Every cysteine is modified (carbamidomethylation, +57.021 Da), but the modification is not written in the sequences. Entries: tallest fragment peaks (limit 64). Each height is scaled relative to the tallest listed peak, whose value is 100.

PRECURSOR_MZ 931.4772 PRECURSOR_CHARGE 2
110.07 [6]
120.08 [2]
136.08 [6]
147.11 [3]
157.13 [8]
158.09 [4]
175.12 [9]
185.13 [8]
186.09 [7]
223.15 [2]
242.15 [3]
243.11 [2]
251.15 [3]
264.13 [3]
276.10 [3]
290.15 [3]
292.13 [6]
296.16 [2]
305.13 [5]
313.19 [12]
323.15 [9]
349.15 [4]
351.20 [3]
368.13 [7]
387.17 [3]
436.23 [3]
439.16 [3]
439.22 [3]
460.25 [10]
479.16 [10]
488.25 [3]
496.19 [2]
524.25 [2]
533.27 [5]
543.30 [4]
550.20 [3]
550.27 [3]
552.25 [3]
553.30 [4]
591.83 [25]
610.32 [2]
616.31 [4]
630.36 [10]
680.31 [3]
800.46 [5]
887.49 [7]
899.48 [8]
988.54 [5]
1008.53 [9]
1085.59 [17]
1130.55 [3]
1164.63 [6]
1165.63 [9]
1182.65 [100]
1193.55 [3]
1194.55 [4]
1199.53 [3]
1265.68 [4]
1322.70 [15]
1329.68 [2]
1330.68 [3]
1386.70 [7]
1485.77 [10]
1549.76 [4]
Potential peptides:
1. ALQYGM[Oxidation]PPTSGIGIGIDR [firm, 99%]
Mods: oxidation on M6; Calculated monoisotopic mass: 1860.9404 Da; Error: -0.3 ppm; Share of listed intensity explained: 76%; Cleavages seen: 13 of 17
Interpreted peaks: y12 = 1182.65; y12++ = 591.83; y11 = 1085.59; y14-CH4SO = 1322.70; b3 = 313.19; y6 = 630.36; y4 = 460.25; y15-CH4SO = 1485.77; y1 = 175.12; y12-NH3 = 1165.63; b2 = 185.13; p-CH4SO++ = 899.48; a2 = 157.13; y9 = 887.49; y14 = 1386.70; int YGM[Oxidation] = 368.13; int QY = 292.13; y12-H2O = 1164.63; imm Y = 136.08; y8 = 800.46; y10 = 988.54; b5 = 533.27; int QYG = 349.15; b6-CH4SO = 616.31; y15 = 1549.76; int PPTSGI = 553.30; y1-NH3 = 158.09; y11++ = 543.30; y13-CH4SO = 1265.68; int LQ = 242.15; b6 = 680.31; y2 = 290.15; y13 13C = 1330.68; int QY-CO = 264.13; int QYGM[Oxidation] = 496.19; y13 = 1329.68; b3-NH3 = 296.16

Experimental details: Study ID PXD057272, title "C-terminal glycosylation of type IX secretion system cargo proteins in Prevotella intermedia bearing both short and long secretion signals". The sample under study is from Prevotella intermedia ATCC 25611 = DSM 20706. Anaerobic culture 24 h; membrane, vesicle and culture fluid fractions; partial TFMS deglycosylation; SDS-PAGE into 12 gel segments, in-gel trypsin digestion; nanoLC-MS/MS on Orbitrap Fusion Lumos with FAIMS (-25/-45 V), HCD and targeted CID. Sample details: strain: ATCC 25611; medium: brain-heart infusion and tryptic soy broth with hemin, vitamin K and cysteine; time: 24 h growth. The digesting enzyme was trypsin. MS instrument: Orbitrap Fusion Lumos.